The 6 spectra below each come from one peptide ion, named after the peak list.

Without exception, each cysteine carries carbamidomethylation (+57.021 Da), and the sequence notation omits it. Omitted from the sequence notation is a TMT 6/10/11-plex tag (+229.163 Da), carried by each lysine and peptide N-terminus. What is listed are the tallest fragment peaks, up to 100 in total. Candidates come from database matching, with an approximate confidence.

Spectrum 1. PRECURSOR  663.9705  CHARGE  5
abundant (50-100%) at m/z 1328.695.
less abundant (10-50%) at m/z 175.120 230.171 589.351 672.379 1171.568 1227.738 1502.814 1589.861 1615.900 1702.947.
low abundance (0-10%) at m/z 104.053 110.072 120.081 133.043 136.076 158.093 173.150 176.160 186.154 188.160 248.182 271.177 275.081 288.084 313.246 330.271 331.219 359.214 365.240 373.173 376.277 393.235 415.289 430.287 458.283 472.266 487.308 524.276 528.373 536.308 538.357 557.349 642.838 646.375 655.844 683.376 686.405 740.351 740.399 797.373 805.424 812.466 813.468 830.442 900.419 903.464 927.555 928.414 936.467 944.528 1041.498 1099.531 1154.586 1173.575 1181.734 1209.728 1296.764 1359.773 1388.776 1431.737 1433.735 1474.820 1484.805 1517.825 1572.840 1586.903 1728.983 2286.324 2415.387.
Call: EVVDPTKCNLLAEKQYGFCK
Probability: 0.99
Alternative assignments: n/a
Theoretical neutral mass: 3314.8178 Da | Order taken from the database: P5-K7, C8-A12, K14-Q15
Identified fragments: 120.081 -> immonium F, 133.043 -> immonium C(cam), 136.076 -> immonium Y, 230.171 -> whole tag, 331.219 -> a1, 359.214 -> b1, 376.277 -> y1, 430.287 -> a2, 458.283 -> b2, 536.308 -> y2, 557.349 -> b3, 672.379 -> b4, 683.376 -> y3, 686.405 -> int. AEKQ, 740.399 -> y4, 830.442 -> int. PTKCN, 903.464 -> y5, 1209.728 -> b7-18, 1227.738 -> b7, 1388.776 -> y7, 1517.825 -> y8

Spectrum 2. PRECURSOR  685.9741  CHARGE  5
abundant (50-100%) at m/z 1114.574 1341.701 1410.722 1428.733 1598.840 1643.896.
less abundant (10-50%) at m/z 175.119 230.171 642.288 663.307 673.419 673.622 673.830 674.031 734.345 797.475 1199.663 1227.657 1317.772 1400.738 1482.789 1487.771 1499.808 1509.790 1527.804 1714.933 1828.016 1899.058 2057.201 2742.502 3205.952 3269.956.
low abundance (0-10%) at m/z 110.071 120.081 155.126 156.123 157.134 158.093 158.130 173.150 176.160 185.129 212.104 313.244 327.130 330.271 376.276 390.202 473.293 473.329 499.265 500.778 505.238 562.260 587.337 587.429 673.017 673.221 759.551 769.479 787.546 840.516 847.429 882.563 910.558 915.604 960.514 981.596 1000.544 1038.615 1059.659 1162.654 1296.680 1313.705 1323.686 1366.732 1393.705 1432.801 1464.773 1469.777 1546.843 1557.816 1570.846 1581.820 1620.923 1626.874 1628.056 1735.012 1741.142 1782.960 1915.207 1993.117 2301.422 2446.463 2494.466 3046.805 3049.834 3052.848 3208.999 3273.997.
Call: CHDKDINSVAIAPNDKLLATGSQDR
Probability: 0.99
Alternative assignments: n/a
Theoretical neutral mass: 3424.8341 Da | Order taken from the database: H2-D3, K4-D5, S22-D24
Identified fragments: 110.071 -> immonium H, 157.134 -> int. AI-28, 158.093 -> y1-17, 175.119 -> y1, 185.129 -> int. AI, 212.104 -> int. PN, 230.171 -> whole tag, 327.130 -> int. PND, 390.202 -> b1, 473.293 -> int. DK, 499.265 -> a2, 505.238 -> y4, 562.260 -> y5, 587.337 -> int. NDK, 642.288 -> b3, 663.307 -> y6, 734.345 -> y7, 797.475 -> int. PNDKL, 847.429 -> y8, 910.558 -> int. PNDKLL, 960.514 -> y9, 1114.574 -> b5, 1199.663 -> a6, 1227.657 -> b6, 1313.705 -> a7, 1317.772 -> y10, 1323.686 -> b7-18, 1341.701 -> b7, 1400.738 -> a8, 1410.722 -> b8-18, 1428.733 -> b8, 1432.801 -> y11, 1499.808 -> a9, 1509.790 -> b9-18, 1527.804 -> b9, 1546.843 -> y12, 1570.846 -> a10, 1581.820 -> b10-17, 1598.840 -> b10, 1626.874 -> y13-17, 1643.896 -> y13, 1714.933 -> y14, 1782.960 -> b12, 1828.016 -> y15, 1899.058 -> y16

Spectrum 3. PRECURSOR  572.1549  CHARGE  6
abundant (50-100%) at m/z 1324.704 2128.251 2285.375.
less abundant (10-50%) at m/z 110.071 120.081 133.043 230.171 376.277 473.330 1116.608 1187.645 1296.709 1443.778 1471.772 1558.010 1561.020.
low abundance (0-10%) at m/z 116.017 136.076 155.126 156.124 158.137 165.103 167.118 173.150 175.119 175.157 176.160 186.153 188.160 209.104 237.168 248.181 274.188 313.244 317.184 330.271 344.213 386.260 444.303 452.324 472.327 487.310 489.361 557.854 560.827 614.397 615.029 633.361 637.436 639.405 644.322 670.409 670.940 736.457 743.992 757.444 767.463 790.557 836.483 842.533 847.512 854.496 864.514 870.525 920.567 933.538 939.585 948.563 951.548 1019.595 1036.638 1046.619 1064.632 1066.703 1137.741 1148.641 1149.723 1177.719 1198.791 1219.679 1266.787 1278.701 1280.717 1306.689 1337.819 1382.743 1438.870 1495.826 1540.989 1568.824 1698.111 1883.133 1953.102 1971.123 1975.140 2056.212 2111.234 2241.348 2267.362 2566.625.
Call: GNQDKDAHFPPPSKQSLLFCPK
Probability: 0.90
Alternative assignments: n/a
Theoretical neutral mass: 3426.8894 Da | Order taken from the database: G1-D4, K5-D6, P11-F19
Identified fragments: 110.071 -> immonium H, 120.081 -> immonium F, 133.043 -> immonium C(cam), 230.171 -> whole tag, 237.168 -> y2^2, 317.184 -> y3^2, 376.277 -> y1, 473.330 -> y2, 633.361 -> y3, 639.405 -> int. PPSK, 644.322 -> b4, 670.409 -> int. PSKQ, 736.457 -> int. PPPSK, 757.444 -> int. PSKQS, 767.463 -> int. PPSKQ, 854.496 -> int. PPSKQS, 864.514 -> int. PPPSKQ, 870.525 -> int. PSKQSL, 1116.608 -> b6, 1187.645 -> b7, 1296.709 -> a8, 1306.689 -> b8-18, 1324.704 -> b8, 1443.778 -> a9, 1471.772 -> b9, 1568.824 -> b10

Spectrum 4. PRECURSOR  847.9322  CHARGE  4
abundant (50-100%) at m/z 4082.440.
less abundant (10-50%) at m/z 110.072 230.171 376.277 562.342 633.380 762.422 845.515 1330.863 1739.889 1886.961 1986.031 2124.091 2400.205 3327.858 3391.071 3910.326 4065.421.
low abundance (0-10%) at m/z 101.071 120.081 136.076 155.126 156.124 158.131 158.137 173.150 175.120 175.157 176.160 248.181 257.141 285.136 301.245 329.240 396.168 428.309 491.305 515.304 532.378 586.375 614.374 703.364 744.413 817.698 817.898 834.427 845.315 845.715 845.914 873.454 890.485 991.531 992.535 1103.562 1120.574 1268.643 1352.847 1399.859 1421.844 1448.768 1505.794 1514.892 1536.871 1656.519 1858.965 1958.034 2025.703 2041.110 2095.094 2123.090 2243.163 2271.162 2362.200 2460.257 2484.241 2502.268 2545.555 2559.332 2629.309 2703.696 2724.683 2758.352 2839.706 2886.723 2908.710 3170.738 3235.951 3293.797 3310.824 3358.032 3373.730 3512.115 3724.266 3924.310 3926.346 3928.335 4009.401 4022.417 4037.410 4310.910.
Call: VVCDENGSKGYAFVHFETQEAADK
Probability: 0.99
Alternative assignments: n/a
Theoretical neutral mass: 3387.7014 Da | Order taken from the database: C3-D4, E5-Y11, A12-F16
Identified fragments: 101.071 -> immonium Q, 110.072 -> immonium H, 120.081 -> immonium F, 136.076 -> immonium Y, 230.171 -> whole tag, 301.245 -> a1, 329.240 -> b1, 376.277 -> y1, 428.309 -> b2, 491.305 -> y2, 562.342 -> y3, 633.380 -> y4, 703.364 -> b4, 744.413 -> y5-18, 762.422 -> y5, 834.427 -> b11^2, 873.454 -> y6-17, 890.485 -> y6, 991.531 -> y7, 992.535 -> y7 M+1, 1120.574 -> y8

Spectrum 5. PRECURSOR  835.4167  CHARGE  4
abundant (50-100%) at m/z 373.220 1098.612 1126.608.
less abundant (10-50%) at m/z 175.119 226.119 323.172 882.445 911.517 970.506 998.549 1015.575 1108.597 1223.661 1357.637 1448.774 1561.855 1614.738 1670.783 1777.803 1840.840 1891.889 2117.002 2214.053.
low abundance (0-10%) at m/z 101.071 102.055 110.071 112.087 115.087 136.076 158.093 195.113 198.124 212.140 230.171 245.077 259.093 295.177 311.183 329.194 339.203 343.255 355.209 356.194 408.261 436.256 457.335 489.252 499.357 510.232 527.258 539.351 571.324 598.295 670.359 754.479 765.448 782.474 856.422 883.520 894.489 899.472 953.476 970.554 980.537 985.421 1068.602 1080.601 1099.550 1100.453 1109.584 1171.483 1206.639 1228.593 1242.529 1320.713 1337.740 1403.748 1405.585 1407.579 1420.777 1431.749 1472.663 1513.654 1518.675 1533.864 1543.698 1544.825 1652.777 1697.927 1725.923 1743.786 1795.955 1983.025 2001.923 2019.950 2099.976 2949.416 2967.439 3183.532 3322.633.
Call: IRGPEESQPPQLYAADEEEAPGTRDPTR
Probability: 0.99
Alternative assignments: n/a
Theoretical neutral mass: 3337.6378 Da | Order taken from the database: G3-E5, P21-D25, P26-T27
Identified fragments: 101.071 -> immonium Q, 102.055 -> immonium E, 112.087 -> immonium R-17, 136.076 -> immonium Y, 158.093 -> y1-17, 175.119 -> y1, 195.113 -> int. PP, 198.124 -> int. QP-28, 226.119 -> int. QP, 230.171 -> whole tag, 245.077 -> int. DE, 259.093 -> int. EE, 311.183 -> int. RGP, 323.172 -> int. QPP, 339.203 -> int. PQL, 343.255 -> b1, 355.209 -> y3-18, 356.194 -> y3-17, 373.220 -> y3, 436.256 -> int. PPQL, 499.357 -> b2, 527.258 -> int. PGTRD, 539.351 -> b3-17, 670.359 -> int. PPQLYA, 754.479 -> a5, 765.448 -> b5-17, 782.474 -> b5, 882.445 -> y8-17, 883.520 -> a6, 894.489 -> b6-17, 899.472 -> y8, 911.517 -> b6, 953.476 -> y9-17, 970.506 -> y9, 970.554 -> a7, 980.537 -> b7-18, 998.549 -> b7, 1098.612 -> a8, 1099.550 -> y10, 1108.597 -> b8-18, 1109.584 -> b8-17, 1126.608 -> b8, 1206.639 -> b9-17, 1223.661 -> b9, 1228.593 -> y11, 1320.713 -> b10, 1357.637 -> y12, 1420.777 -> a11, 1431.749 -> b11-17, 1448.774 -> b11, 1472.663 -> y13, 1533.864 -> a12, 1543.698 -> y14, 1544.825 -> b12-17, 1561.855 -> b12, 1614.738 -> y15, 1777.803 -> y16, 1795.955 -> b14, 2001.923 -> y18-17, 2949.416 -> b25-17

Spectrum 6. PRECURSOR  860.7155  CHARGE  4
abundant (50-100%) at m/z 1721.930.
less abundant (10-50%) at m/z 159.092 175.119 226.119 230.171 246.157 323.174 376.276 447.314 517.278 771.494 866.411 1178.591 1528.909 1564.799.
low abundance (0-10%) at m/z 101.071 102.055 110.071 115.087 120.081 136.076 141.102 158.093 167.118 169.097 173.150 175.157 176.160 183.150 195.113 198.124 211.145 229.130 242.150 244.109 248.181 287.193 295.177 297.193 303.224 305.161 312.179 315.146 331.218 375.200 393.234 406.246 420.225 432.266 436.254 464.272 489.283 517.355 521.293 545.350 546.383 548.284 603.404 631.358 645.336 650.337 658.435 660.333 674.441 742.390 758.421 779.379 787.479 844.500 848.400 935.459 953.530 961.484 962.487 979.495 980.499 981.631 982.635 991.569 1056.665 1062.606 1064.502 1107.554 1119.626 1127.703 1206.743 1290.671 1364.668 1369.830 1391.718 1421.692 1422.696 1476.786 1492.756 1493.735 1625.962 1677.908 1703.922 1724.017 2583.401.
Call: YAGEESLQAWGAPQPPPPQPQPLPAGVAK
Probability: 0.99
Alternative assignments: n/a
Theoretical neutral mass: 3438.8342 Da | Order taken from the database: A12-P15, P17-Q19, P20-Q21, P22-L23
Identified fragments: 101.071 -> immonium Q, 102.055 -> immonium E, 136.076 -> immonium Y, 159.092 -> immonium W, 226.119 -> int. GAP, 230.171 -> whole tag, 315.146 -> int. AWG, 323.174 -> int. PQP, 376.276 -> y1, 393.234 -> b1, 420.225 -> int. PQPP, 436.254 -> int. PQPL, 447.314 -> y2, 464.272 -> b2, 517.278 -> int. PQPPP, 521.293 -> b3, 546.383 -> y3, 548.284 -> int. PPQPQ, 603.404 -> y4, 645.336 -> int. PPPQPQ, 650.337 -> b4, 674.441 -> y5, 771.494 -> y6, 779.379 -> b5, 848.400 -> b6-18, 866.411 -> b6, 961.484 -> b7-18, 962.487 -> b7-18 M+1, 979.495 -> b7, 980.499 -> b7 M+1, 981.631 -> y8, 1107.554 -> b8, 1178.591 -> b9, 1206.743 -> y10, 1364.668 -> b10, 1421.692 -> b11, 1422.696 -> b11 M+1, 1528.909 -> y13, 1625.962 -> y14

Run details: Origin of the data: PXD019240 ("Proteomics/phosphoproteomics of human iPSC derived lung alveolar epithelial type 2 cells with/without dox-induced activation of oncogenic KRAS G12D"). Sample: Homo sapiens. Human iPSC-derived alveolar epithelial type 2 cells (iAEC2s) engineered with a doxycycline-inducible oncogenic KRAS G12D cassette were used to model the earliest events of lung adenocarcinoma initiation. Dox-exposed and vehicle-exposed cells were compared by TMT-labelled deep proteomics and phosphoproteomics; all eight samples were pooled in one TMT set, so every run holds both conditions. Digested with trypsin. Instrument of acquisition: Q Exactive HF-X. Peaks come from MaxQuant's processed lists, in which most multiply charged fragments are given as 1+.